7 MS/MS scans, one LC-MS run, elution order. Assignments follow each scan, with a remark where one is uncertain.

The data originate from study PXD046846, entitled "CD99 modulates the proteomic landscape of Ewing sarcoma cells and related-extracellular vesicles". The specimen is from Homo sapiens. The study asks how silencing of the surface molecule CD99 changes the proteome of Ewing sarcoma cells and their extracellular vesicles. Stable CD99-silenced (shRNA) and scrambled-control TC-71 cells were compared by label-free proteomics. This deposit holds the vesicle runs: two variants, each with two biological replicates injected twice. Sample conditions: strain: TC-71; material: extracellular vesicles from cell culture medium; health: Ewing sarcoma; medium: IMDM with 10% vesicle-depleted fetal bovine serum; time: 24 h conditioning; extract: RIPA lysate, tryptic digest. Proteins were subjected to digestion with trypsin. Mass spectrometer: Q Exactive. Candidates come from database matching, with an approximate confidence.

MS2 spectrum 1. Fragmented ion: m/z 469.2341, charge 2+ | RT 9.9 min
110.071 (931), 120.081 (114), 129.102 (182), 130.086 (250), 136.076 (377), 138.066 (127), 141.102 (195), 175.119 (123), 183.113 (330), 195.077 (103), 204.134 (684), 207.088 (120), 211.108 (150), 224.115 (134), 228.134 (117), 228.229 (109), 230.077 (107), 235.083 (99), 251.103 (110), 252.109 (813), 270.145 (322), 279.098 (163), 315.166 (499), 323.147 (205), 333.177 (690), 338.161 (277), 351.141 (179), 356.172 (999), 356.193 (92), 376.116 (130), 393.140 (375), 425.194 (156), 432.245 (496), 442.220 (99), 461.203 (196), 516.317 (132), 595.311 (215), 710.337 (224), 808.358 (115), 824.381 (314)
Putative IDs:
#1 INDYVE[Carbamidomethyl]K	moderate, 70%
Fragment matches: {"333.177": "y2", "432.245": "y3", "595.311": "y4", "710.337": "y5", "824.381": "y6", "228.134": "b2", "129.102": "y1-H2O", "130.086": "y1-NH3", "211.108": "b2-NH3", "315.166": "a3", "393.140": "int NDY", "136.076": "imm(Y)"}

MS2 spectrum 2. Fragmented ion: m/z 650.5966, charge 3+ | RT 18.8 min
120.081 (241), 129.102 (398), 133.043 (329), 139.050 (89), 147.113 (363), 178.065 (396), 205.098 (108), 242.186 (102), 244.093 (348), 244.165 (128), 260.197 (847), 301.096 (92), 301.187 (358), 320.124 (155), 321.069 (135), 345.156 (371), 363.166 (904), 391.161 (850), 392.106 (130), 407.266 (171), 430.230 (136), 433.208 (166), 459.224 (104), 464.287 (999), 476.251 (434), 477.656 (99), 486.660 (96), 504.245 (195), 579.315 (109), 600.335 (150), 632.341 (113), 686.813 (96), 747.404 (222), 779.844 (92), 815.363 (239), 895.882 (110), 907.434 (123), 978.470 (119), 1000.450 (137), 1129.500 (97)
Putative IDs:
#1 C[Carbamidomethyl]C[Carbamidomethyl]AADDKEAC[Carbamidomethyl]FAVEGPK, carrying a sodium ion in place of a proton (+21.982 Da) at an undetermined site	strong, 90%
Organism: Bos taurus
Fragment matches: {"147.113": "y1", "244.165": "y2", "301.187": "y3", "430.230": "y4", "600.335": "y6", "747.404": "y7", "907.434": "y8", "978.470": "y9", "686.813": "y12²⁺", "779.844": "y14²⁺", "815.363": "y15²⁺", "321.069": "b2", "392.106": "b3", "486.660": "b8²⁺", "129.102": "y1-H2O", "477.656": "b8-H2O²⁺", "133.043": "a1", "120.081": "imm(F)"}

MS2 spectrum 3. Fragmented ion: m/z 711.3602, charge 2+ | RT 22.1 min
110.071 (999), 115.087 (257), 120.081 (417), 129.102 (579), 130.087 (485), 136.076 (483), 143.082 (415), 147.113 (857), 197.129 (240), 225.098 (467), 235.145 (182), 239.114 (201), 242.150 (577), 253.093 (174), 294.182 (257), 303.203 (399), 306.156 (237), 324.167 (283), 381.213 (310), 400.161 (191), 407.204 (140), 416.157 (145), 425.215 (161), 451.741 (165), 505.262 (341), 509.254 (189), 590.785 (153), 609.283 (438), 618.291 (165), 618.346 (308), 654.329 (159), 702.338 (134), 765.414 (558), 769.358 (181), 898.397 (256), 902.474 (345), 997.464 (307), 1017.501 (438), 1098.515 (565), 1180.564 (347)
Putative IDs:
#1 AAVYN[Deamidated]HFISDGVK	very strong, 99%
Cleavages seen: 9 of 12; Organism: Bos taurus
Fragment matches: {"147.113": "y1", "303.203": "y3", "505.262": "y5", "618.346": "y6", "765.414": "y7", "902.474": "y8", "451.741": "y8²⁺", "1017.501": "y9", "509.254": "y9²⁺", "1180.564": "y10", "590.785": "y10²⁺", "143.082": "b2", "242.150": "b3", "129.102": "y1-H2O", "130.087": "y1-NH3", "115.087": "a2", "225.098": "int N[Deamidated]H-CO", "253.093": "int N[Deamidated]H", "400.161": "int N[Deamidated]HF", "416.157": "int YN[Deamidated]H", "110.071": "imm(H)", "120.081": "imm(F)", "136.076": "imm(Y)"}

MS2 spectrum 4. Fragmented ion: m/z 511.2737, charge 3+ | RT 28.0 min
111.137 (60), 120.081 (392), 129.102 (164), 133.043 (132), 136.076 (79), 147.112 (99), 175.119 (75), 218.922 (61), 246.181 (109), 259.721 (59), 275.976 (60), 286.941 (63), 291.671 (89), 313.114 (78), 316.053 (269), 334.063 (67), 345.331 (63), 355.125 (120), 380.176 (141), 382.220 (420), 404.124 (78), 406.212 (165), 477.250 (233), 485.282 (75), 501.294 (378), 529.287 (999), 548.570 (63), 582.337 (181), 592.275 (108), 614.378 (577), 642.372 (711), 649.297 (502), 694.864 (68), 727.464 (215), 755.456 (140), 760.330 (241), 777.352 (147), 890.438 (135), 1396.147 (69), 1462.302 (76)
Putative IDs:
#1 [Delta:H(2)C(2)]-RAQFILQGDAC[Carbamidomethyl]VK	strong, 85%
Cleavages seen: 10 of 12; Organism: Bos taurus
Fragment matches: {"147.112": "y1", "246.181": "y2", "406.212": "y3", "477.250": "y4", "592.275": "y5", "649.297": "y6", "777.352": "y7", "890.438": "y8", "382.220": "b3", "529.287": "b4", "642.372": "b5", "755.456": "b6", "129.102": "y1-H2O", "760.330": "y7-NH3", "380.176": "y7-H2O²⁺", "501.294": "a4", "614.378": "a5", "727.464": "a6", "404.124": "int GDAC[Carbamidomethyl]", "120.081": "imm(F)", "133.043": "imm(C(cam))"}

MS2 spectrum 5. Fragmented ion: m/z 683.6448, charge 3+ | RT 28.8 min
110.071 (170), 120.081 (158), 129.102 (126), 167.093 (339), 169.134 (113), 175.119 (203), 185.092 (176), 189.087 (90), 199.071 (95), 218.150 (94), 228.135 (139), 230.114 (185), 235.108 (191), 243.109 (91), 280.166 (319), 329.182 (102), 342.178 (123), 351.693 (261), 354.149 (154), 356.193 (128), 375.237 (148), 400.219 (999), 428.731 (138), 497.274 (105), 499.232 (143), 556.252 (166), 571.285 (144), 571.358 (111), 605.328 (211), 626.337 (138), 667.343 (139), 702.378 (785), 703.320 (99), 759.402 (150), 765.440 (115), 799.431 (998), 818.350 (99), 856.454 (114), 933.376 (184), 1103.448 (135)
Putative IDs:
#1 [Carbamidomethyl]-DFVHFDDTSEPPTETVR	very weak, 30%
#2 DFVH[Carbamidomethyl]FDDTSEPPTETVR	very weak, 30%
#3 D[Carbamidomethyl]FVHFDDTSEPPTETVR	very weak, 15%
Fragment matches, taking the likeliest candidate: {"175.119": "y1", "375.237": "y3", "605.328": "y5", "702.378": "y6", "351.693": "y6²⁺", "799.431": "y7", "400.219": "y7²⁺", "556.252": "b4", "703.320": "b5", "818.350": "b6", "933.376": "b7", "1103.448": "b9-H2O", "189.087": "int TS", "499.232": "int VHFD", "110.071": "imm(H)", "120.081": "imm(F)"}

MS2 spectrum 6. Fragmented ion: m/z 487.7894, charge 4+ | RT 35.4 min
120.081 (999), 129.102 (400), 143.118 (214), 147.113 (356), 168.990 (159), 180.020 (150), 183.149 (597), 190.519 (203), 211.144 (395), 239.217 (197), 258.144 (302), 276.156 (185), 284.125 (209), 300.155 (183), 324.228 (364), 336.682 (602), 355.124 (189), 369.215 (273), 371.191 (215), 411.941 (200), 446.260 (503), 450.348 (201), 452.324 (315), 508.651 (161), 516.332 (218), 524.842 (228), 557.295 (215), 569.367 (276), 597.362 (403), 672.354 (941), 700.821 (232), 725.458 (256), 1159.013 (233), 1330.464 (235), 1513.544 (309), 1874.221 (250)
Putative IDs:
#1 [Delta:H(2)C(2)]-KDTIIKPLLVEPEGLEK	moderate, 80%
Fragment matches: {"147.113": "y1", "276.156": "y2", "446.260": "y4", "672.354": "y6", "336.682": "y6²⁺", "371.191": "b3", "597.362": "b5", "725.458": "b6", "524.842": "b9²⁺", "129.102": "y1-H2O", "258.144": "y2-H2O", "557.295": "y5-H2O", "516.332": "b9-NH3²⁺", "569.367": "a5", "284.125": "int PEG", "300.155": "int EGL", "324.228": "int PLL", "452.324": "int IIKP"}

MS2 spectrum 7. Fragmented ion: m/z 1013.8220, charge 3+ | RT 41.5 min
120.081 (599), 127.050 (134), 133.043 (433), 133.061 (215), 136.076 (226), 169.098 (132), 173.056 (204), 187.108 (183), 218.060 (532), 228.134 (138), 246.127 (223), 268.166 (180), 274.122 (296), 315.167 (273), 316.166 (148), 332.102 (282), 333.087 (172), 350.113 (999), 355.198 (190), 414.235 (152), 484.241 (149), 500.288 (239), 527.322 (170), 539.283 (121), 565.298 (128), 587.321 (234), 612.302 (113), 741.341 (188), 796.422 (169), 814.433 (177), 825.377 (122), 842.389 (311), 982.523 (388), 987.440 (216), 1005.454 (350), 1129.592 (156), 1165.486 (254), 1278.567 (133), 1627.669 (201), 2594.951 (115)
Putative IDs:
#1 VSVQLEASPAFLAVPEKEQETYC[Carbamidomethyl]IC[Carbamidomethyl]GN	strong, 90%
Cleavages seen: 9 of 26; Organism: Bos taurus
Fragment matches: {"133.061": "y1", "350.113": "y3", "1627.669": "y13", "187.108": "b2", "414.235": "b4", "527.322": "b5", "814.433": "b8", "982.523": "b10", "1129.592": "b11", "173.056": "y2-NH3", "332.102": "y3-H2O", "333.087": "y3-NH3", "169.098": "b2-H2O", "268.166": "b3-H2O", "796.422": "b8-H2O", "218.060": "int C[Carbamidomethyl]G", "228.134": "int VQ", "246.127": "int C[Carbamidomethyl]I-CO", "274.122": "int C[Carbamidomethyl]I", "315.167": "int SVQ", "316.166": "int PAF", "355.198": "int PEK", "484.241": "int PEKE", "500.288": "int PAFLA", "612.302": "int PEKEQ", "741.341": "int PEKEQE", "120.081": "imm(F)", "133.043": "imm(C(cam))", "136.076": "imm(Y)"}